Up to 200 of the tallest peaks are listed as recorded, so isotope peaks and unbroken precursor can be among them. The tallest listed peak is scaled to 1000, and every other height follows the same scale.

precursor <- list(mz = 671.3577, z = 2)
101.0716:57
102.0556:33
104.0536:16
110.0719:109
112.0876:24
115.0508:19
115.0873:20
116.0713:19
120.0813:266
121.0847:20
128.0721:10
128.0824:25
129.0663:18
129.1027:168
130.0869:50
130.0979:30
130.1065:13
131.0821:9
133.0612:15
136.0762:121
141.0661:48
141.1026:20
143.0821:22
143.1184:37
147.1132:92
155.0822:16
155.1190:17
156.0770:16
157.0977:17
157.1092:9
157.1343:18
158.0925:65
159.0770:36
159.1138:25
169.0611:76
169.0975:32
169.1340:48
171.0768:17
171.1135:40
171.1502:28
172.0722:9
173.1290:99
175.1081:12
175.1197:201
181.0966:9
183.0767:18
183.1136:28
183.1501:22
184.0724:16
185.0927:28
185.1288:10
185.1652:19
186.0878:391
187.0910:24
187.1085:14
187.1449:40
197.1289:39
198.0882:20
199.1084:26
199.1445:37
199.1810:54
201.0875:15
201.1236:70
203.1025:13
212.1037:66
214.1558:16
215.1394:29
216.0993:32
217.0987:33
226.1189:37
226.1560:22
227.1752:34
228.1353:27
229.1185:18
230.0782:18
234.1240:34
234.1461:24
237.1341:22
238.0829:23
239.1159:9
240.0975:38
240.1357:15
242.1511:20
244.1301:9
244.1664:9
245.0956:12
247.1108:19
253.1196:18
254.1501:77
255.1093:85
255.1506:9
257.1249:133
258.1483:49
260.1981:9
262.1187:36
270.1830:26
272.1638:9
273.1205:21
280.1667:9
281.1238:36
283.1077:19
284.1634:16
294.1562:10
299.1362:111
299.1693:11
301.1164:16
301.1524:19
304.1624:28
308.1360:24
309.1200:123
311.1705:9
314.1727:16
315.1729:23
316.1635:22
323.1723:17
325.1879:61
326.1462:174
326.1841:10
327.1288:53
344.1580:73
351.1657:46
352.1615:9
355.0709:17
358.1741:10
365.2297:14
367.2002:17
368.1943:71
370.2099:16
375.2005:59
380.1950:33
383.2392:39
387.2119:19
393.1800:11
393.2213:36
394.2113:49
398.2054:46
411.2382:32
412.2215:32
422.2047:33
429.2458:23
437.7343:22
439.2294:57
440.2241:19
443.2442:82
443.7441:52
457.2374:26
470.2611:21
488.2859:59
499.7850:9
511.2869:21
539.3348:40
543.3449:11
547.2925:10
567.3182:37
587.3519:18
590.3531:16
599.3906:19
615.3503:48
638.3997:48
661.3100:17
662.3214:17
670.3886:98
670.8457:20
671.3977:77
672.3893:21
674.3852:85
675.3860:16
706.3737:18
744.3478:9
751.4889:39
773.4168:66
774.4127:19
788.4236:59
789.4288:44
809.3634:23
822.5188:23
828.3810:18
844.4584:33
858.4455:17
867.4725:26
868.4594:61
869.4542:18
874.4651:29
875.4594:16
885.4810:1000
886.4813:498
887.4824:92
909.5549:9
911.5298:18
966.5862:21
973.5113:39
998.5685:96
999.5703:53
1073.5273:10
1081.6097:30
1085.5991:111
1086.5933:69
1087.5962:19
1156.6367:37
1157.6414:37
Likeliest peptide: ANASLPNSVIAER - 0.99
Elemental formula: C56H96N18O20 | Precursor mass error: -3.0 ppm | Explained intensity: 56% | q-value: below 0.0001 | Protein match: Nuclear pore complex protein Nup88 (mbo, Q9GYU8) | Residues: 607-619 | Species: Drosophila melanogaster | Order taken from the database: A1-N2
Annotated peaks: 175.1197: y1+ +R | 304.1624: y2+ +E | 375.2005: y3+ +A | 488.2859: y4+ +I | 587.3519: y5+ +V | 674.3852: y6+ +S | 788.4236: y7+ +N | 885.4810: y8+ +P | 443.2442: y8++ | 998.5685: y9+ +L | 499.7850: y9++ | 1085.5991: y10+ +S | 1156.6367: y11+ +A | 186.0878: b2+ +AN | 257.1249: b3+ +A | 344.1580: b4+ +S | 457.2374: b5+ +L | 157.1092: y1-H2O+ | 358.1741: y3-NH3+ | 867.4725: y8-H2O+ | 868.4594: y8-NH3+ | 169.0611: b2-NH3+ | 239.1159: b3-H2O+ | 240.0975: b3-NH3+ | 326.1462: b4-H2O+ | 327.1288: b4-NH3+ | 439.2294: b5-H2O+ | 158.0925: a2+ | 316.1635: a4+ | 429.2458: a5+ | 131.0821: int. AS-CO | 141.0661: int. AS-H2O | 157.1343: int. IA-CO | 159.0770: int. AS | 159.1138: int. SV-CO | 169.0975: int. SV-H2O | 173.1290: int. SL-CO | 183.0767: int. AE-H2O | 183.1136: int. SL-H2O | 185.1288: int. IA | 187.1085: int. SV | 201.0875: int. AE | 201.1236: int. SL | 212.1037: int. PN | 254.1501: int. ASL-H2O | 255.1093: int. NAS-H2O | 272.1638: int. ASL | 273.1205: int. NAS | 281.1238: int. PNS-H2O | 299.1362: int. PNS | 301.1524: int. NSV | 314.1727: int. IAE | 325.1879: int. LPN | 398.2054: int. PNSV | 412.2215: int. SLPN | 511.2869: int. PNSVI | 102.0556: imm(E) | 112.0876: imm(R-NH3) | 187.0910: b2+ isotope | 255.1506: int. ASL-H2O isotope | 443.7441: y8++ isotope | 675.3860: y6+ isotope | 789.4288: y7+ isotope | 886.4813: y8+ isotope | 887.4824: y8+ 2nd isotope | 999.5703: y9+ isotope | 1086.5933: y10+ isotope | 1087.5962: y10+ 2nd isotope | 1157.6414: y11+ isotope

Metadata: Taxonomy: Drosophila melanogaster. Enzyme: trypsin. Fragment spectra were generated by HCD and measured on Q Exactive.